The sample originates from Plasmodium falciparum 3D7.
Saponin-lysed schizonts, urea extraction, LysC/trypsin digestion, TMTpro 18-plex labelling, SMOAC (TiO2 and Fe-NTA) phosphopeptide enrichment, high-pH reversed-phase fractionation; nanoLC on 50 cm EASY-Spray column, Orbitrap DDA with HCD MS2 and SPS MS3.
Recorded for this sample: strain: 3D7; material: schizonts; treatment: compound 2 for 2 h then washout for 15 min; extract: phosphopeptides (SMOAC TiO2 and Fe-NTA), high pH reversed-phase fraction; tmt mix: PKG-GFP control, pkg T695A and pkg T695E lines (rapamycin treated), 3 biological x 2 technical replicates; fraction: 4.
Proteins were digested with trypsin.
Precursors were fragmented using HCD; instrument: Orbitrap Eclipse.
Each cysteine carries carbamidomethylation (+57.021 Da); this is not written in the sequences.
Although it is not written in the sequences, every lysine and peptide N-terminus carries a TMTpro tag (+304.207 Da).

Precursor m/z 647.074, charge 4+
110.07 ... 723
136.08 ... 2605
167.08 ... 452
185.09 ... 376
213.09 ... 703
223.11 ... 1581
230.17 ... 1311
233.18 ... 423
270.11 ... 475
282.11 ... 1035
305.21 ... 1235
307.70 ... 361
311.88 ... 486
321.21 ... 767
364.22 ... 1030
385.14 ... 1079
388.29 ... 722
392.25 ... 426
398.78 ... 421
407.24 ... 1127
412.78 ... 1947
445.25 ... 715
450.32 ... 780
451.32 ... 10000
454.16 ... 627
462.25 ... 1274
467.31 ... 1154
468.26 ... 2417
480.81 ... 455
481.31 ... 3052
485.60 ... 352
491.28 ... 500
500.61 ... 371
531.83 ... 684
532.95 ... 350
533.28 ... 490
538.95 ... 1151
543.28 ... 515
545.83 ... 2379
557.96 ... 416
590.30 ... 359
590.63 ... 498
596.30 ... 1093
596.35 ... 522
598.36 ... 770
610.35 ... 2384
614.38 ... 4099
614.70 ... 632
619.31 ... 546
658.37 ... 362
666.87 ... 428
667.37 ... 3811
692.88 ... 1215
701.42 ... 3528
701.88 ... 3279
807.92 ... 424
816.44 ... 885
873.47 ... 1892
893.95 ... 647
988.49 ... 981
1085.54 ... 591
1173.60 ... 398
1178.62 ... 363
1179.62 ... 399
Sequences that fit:
1. SKHEENS[Phospho]PDGDSYK (99%)
Modifications: phosphorylation on S7
Elemental formula: C89[13C]21H173N22[15N]6O40P
Calculated mass: 2584.2628 Da
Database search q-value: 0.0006
Protein: non-specific serine/threonine protein kinase (PF3D7_1114700, Q8IIL5)
Protein positions: 32-45
Observed mass: 2584.267 Da
Stretches of unproven order: none
What each peak is:
y1 451.32
y2 614.38
b6^2 667.37
y3 701.42
b7-H3PO4^2 701.88
b3^2 481.31
imm Y 136.08
b5^2 610.35
b4^2 545.83
b2^2 412.78
y5 873.47
tag ion 305.21
b5^3 407.24
int. PDGD 385.14
b4^3 364.22
y6 988.49
y4 816.44
b3^3 321.21
imm H 110.07
b6^3 445.25
int. PD 213.09
b11-H3PO4^2 893.95
y7 1085.54
y7^2 543.28
int. PDG 270.11
b1 392.25
b9-H3PO4^2 807.92
int. PD-CO 185.09
b6-H2O^2 658.37
y2^2 307.70